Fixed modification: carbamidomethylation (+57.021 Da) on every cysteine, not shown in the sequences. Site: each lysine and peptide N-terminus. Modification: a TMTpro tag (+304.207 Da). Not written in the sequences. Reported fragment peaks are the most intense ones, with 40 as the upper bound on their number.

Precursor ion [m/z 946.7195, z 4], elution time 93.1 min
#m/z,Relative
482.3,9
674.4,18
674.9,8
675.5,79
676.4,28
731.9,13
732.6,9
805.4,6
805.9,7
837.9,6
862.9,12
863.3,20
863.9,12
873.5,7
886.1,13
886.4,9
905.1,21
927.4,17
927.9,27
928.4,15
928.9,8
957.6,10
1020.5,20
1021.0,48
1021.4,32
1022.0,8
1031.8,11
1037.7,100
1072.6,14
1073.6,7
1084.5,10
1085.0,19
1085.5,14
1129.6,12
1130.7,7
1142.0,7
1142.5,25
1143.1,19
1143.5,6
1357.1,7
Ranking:
1) VTGLPGQDGPFQDGAWEDFDPTWSPDGKR	fairly confident, 90%
Theoretical neutral mass: 3782.8462 Da; Precursor error: +0.7 ppm; Matched intensity: 58%; Organism: Streptomyces formicae
Annotated peaks: 482.3: y6++, 674.4: y9++, 675.5: b4, 676.4: b4 iso1, 731.9: y10++, 805.9: y11++, 837.9: b14++, 862.9: y12++, 863.9: b15-H2O++, 886.1: y20+++, 905.1: y21+++, 927.4: y13++, 957.6: b7, 1021.0: y14++, 1021.4: b17-H2O++, 1072.6: b8, 1073.6: b8 iso1, 1085.0: y16++, 1129.6: b9, 1130.7: b9 iso1, 1142.5: y17++, 1357.1: y21++

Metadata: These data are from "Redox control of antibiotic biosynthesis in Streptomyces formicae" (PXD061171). Species sampled: Streptomyces formicae. Recorded for this sample: material: whole-cell biomass; medium: SFM agar; time: 5 days growth. Digested with trypsin. Tandem mass spectra were obtained on Orbitrap Eclipse by means of CID fragmentation. Fragments were measured at unit resolution, so match them within 0.5 m/z.